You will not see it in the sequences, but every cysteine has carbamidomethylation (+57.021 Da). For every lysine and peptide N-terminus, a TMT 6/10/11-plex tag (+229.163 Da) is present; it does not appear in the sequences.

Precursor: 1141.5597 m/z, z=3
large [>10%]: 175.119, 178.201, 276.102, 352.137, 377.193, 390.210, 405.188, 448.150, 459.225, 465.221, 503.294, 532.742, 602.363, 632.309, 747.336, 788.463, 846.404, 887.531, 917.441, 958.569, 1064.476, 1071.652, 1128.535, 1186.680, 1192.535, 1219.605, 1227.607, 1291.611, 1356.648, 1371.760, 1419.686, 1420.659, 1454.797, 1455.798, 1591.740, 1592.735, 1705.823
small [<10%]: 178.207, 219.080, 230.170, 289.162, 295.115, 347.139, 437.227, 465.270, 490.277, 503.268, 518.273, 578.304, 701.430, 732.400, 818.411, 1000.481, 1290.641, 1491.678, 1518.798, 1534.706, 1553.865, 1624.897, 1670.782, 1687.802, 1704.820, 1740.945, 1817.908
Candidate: DSAEDVAM[+15.9949]QVEAQDAVM[+15.9949]GQDLAVSVVLTNR
Assignment confidence: very strong, 99%
PTMs: oxidation on M8 and oxidation on M17
Molecular formula: C138[13C]4H237N38[15N]O54S2
Theoretical neutral mass: 3421.6544 Da
Share of listed intensity explained: 67%
Backbone bonds with an ion: 23 of 29
Protein: Protein-glutamine gamma-glutamyltransferase K (Tgm1, Q9JLF6)
Neutral mass: 3421.657 Da
Order not shown by the fragments: D1-A3, Q13-V16, G18-Q19
Interpreted peaks: [(175.12, "y1 +R"), (289.16, "y2 +N"), (390.21, "y3 +T"), (503.29, "y4 +L"), (602.36, "y5 +V"), (701.43, "y6 +V"), (788.46, "y7 +S"), (887.53, "y8 +V"), (958.57, "y9 +A"), (1071.65, "y10 +L"), (1186.68, "y11 +D"), (1371.76, "y13 +GQ"), (1518.80, "y14 +M[+15.9949]"), (503.27, "b3 +DSA"), (632.31, "b4 +E"), (747.34, "b5 +D"), (846.40, "b6 +V"), (917.44, "b7 +A"), (1064.48, "b8 +M[+15.9949]"), (1192.54, "b9 +Q"), (1291.61, "b10 +V"), (1420.66, "b11 +E"), (1491.68, "b12 +A"), (1454.80, "y14-CH4SO"), (1553.87, "y15-CH4SO"), (1624.90, "y16-CH4SO"), (1000.48, "b8-CH4SO"), (1128.54, "b9-CH4SO"), (1227.61, "b10-CH4SO"), (1356.65, "b11-CH4SO"), (1670.78, "b14-CH4SO"), (818.41, "a6"), (219.08, "int AM[+15.9949]"), (276.10, "int M[+15.9949]Q"), (347.14, "int AM[+15.9949]Q"), (448.15, "int M[+15.9949]GQD"), (230.17, "cleaved tag"), (1455.80, "y14-CH4SO isotope")]

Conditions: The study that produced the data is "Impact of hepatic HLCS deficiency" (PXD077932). In terms of species, the sample is from Mus musculus. Sample details: run type: fraction series; material: liver; genotype: Hlcs floxed; time: 24 h fasted; tmt mix: eGFP-injected control and iCre-injected Hlcs liver knockout; fraction: 22. Protease used: trypsin. Acquisition details: instrument Orbitrap Fusion Lumos, fragmentation HCD.